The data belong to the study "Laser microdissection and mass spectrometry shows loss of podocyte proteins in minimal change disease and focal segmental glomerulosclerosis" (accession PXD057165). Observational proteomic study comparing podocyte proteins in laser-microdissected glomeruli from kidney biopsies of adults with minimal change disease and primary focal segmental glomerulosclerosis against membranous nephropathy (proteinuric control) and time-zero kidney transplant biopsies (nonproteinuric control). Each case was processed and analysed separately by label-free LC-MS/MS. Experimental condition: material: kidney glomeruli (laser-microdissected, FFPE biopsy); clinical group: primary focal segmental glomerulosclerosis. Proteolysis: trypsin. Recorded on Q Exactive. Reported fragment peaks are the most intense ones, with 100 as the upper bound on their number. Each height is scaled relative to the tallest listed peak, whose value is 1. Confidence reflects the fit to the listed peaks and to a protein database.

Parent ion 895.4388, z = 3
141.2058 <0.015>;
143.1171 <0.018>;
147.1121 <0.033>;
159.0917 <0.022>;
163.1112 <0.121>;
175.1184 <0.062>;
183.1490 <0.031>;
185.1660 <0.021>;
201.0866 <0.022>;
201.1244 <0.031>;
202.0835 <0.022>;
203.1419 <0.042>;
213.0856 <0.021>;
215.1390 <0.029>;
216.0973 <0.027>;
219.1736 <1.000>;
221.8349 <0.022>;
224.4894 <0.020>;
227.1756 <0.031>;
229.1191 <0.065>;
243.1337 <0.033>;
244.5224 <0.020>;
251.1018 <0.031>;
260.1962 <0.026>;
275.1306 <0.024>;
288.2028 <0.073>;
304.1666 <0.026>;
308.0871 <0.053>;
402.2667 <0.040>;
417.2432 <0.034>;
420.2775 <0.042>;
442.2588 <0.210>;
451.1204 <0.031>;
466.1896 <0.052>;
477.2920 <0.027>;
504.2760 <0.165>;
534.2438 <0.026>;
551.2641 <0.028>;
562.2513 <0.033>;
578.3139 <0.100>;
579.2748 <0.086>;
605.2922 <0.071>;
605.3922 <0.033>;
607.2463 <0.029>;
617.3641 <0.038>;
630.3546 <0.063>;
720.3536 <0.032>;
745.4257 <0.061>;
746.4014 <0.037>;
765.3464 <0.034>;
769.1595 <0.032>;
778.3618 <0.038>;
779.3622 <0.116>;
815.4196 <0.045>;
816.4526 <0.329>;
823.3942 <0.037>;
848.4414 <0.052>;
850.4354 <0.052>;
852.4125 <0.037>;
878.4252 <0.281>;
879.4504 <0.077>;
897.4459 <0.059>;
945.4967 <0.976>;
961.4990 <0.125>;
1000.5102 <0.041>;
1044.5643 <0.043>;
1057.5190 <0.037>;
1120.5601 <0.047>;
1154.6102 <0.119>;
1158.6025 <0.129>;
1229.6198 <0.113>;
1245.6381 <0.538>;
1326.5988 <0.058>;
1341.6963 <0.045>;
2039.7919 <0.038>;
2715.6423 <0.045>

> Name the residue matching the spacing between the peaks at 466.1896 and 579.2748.
Peak-to-peak difference 113.0852; matches leucine or isoleucine (L/I), residue mass 113.0841.

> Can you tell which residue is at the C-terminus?
It is arginine (R).

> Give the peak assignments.
175.1184 y1 +R, 288.2028 y2 +I, 417.2432 y3 +E, 504.2760 y4 +S, 617.3641 y5 +L, 745.4257 y6 +Q, 816.4526 y7 +A, 945.4967 y8 +E, 1044.5643 y9 +V, 1158.6025 y10 +N, 1245.6381 y11 +S, 251.1018 b2 +YS, 466.1896 b4 +SQ, 579.2748 b5 +L, 778.3618 b7 +AQ, 1341.6963 y12-NH3, 562.2513 b5-NH3, 201.0866 int. EA, 201.1244 int. IS, 202.0835 int. SN, 215.1390 int. EI-CO, 216.0973 int. SQ, 227.1756 int. LI, 229.1191 int. VE, 243.1337 int. EI

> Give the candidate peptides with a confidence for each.
YSSQLAQM[Oxidation]QC[Carbamidomethyl]LISNVEAQLSEIR (very strong)

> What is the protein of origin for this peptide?
Keratin, type I cuticular Ha6 (KRT36, O76013), residues 344 to 366.

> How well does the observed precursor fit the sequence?
A theoretical m/z of 895.4388 puts the error at 0.0 ppm.